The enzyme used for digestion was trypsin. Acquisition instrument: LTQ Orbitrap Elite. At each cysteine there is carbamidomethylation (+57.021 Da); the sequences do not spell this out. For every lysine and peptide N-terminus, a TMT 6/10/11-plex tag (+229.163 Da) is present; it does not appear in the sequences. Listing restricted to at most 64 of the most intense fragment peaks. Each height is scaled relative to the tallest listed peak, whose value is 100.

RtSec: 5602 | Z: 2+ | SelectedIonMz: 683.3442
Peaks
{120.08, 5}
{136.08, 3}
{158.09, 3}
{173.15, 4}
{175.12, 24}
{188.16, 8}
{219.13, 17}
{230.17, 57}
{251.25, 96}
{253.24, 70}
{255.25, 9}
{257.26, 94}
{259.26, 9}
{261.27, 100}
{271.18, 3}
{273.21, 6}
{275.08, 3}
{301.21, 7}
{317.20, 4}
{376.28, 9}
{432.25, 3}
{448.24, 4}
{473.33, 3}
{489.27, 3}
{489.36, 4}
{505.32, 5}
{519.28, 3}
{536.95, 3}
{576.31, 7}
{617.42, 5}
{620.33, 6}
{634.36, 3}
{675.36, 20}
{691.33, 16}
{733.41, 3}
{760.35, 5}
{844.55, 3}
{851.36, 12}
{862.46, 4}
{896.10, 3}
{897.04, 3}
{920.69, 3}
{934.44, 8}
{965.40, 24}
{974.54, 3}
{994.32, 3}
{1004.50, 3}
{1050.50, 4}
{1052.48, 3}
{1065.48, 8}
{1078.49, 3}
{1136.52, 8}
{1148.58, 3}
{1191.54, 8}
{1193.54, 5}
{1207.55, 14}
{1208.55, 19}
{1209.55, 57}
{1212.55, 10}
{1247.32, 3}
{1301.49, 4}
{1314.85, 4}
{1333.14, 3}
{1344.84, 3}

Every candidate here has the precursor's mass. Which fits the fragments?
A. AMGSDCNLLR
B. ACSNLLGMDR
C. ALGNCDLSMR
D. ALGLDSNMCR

Answer: A, AMGSDCNLLR. How many b and y ions does each candidate match? 12 for A, 3 for B, 3 for C and 3 for D.

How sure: high
Interpreted peaks: tag ion (230.17), b7 (965.40), y1 (175.12), y5 (675.36), b5 (691.33), b6 (851.36), y9 (1065.48), y8 (934.44), b1 (301.21), b4 (576.31), a1 (273.21), y1-NH3 (158.09), b3 (489.27), b8 (1078.49), b2 (432.25), y2-NH3 (271.18)
Probably mixed in: SMATLEEK (2+, m/z 683.89): y1 (376.28), b2 (448.24), y2 (505.32), b3 (519.28), b4 (620.33), y3 (634.36), b5 (733.41), b6 (862.46)